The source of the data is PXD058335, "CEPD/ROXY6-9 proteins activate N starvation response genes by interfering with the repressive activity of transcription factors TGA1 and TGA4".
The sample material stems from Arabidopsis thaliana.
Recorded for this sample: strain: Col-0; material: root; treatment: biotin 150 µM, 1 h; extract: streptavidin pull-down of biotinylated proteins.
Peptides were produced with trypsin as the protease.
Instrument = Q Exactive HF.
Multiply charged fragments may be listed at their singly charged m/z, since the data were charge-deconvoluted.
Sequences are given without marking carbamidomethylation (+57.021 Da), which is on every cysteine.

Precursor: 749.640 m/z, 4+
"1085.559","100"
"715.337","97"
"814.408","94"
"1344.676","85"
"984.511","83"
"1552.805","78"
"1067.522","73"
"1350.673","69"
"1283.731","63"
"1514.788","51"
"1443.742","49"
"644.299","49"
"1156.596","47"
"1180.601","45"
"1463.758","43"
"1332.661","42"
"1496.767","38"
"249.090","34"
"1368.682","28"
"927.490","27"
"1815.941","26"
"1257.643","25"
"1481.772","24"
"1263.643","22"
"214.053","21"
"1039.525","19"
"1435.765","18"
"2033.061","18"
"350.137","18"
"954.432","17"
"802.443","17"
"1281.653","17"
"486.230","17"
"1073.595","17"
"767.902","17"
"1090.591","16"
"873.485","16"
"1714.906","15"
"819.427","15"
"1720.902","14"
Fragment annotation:
249.090 → b2
350.137 → b3
486.230 → y4
644.299 → y6
715.337 → y7
767.902 → b15-18^2+
814.408 → y8
927.490 → y9
954.432 → b9
984.511 → y10
1039.525 → a10
1067.522 → b10
1085.559 → y11
1156.596 → y12
1180.601 → b11
1257.643 → y13
1263.643 → b12-18
1281.653 → b12
1344.676 → y14
1350.673 → b13-18
1368.682 → b13
1443.742 → y15
1463.758 → b14-18
1481.772 → b14
1496.767 → y16-18
1514.788 → y16
1552.805 → b15
1714.906 → y18
1720.902 → b17-18
1815.941 → y19
What it could be:
* TM(+15.99)TLPAHEGLITSLAVSTATGLVASASHDK: 0.99
Modified residues: oxidation on M2
Chemical formula: C128H215N35O45S
Calculated monoisotopic mass: 2994.5332 Da
Intensity explained: 84%
Bond coverage: 19 of 29
Precursor neutral mass: 2994.531 Da